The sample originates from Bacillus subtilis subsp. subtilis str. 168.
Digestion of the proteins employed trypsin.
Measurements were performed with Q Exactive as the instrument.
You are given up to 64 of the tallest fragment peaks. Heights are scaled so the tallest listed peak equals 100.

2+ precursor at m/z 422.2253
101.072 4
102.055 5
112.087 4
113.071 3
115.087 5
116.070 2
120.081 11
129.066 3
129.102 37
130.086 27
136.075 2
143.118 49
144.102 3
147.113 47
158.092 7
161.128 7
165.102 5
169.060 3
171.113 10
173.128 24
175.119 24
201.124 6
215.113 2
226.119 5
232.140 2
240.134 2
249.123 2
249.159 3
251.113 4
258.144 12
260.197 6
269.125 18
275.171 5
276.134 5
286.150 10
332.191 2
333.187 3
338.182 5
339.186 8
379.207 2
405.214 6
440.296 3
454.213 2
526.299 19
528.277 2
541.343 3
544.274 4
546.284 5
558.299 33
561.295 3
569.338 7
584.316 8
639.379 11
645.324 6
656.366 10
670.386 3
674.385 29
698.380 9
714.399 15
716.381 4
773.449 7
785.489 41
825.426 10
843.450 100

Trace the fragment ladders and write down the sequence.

The neutral mass calculated from the precursor m/z 422.2253 and charge 2+ is 842.436 Da.

Reading from the C-terminal end, the y series starts at water plus a proton (19.018):
y1 175.119: +156.101 = R
y2 232.140: +57.021 = G
y3 333.187: +101.047 = T
y5 558.299: +225.112 = a mass that would fit P + Q
y6 714.399: +156.100 = R
Last y -> MH+ (whole peptide): 129.04 = E

Reading, N- to C-terminus: ER<225.112>TGR (unresolved stretches are given as masses).

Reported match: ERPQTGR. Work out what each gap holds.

The gap of 225.112 is PQ, calculated 225.111.
The whole peptide comes to 842.436 Da, against 842.436 measured.

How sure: 95%
Matched peaks: imm. Q = 101.072; a1 = 102.055; imm. R-17 = 112.087; y1-17 = 158.092; y1 = 175.119; y2-17 = 215.113; y2 = 232.140; b2-17 = 269.125; b2 = 286.150; y3 = 333.187; y5 = 558.299; y6 = 714.399